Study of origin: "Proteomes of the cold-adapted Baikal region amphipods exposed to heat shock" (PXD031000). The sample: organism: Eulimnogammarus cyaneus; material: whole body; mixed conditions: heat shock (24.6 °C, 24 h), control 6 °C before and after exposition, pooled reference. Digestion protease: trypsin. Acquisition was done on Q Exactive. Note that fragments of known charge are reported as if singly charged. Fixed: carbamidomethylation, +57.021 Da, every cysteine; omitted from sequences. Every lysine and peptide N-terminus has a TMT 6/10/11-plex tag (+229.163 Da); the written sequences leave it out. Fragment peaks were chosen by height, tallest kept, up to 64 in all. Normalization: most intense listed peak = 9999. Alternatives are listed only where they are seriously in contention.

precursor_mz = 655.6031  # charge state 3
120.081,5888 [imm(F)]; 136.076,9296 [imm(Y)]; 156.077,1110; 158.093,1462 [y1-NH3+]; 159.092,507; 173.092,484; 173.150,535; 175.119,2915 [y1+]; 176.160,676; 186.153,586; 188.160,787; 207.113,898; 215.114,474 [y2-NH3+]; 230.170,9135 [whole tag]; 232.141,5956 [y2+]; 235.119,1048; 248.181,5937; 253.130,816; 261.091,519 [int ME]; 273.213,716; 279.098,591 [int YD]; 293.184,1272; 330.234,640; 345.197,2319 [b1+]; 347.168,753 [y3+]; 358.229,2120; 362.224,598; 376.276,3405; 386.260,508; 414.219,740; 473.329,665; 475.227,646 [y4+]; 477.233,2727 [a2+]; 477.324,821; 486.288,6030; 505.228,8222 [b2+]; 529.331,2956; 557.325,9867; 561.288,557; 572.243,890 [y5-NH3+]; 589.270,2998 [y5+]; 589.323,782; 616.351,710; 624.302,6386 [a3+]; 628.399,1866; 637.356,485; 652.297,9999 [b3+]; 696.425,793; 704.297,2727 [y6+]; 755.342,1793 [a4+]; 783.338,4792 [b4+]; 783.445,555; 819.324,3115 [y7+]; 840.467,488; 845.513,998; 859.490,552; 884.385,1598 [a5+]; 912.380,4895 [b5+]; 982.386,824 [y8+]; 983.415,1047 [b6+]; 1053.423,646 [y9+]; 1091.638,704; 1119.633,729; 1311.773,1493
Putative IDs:
  DCFMEAYDDNQDGR | 99%
Calculated monoisotopic mass: 1963.7879 Da; Cleavages seen: 13 of 13; Observed mass: 1963.787 Da; Residues the ladder does not order: none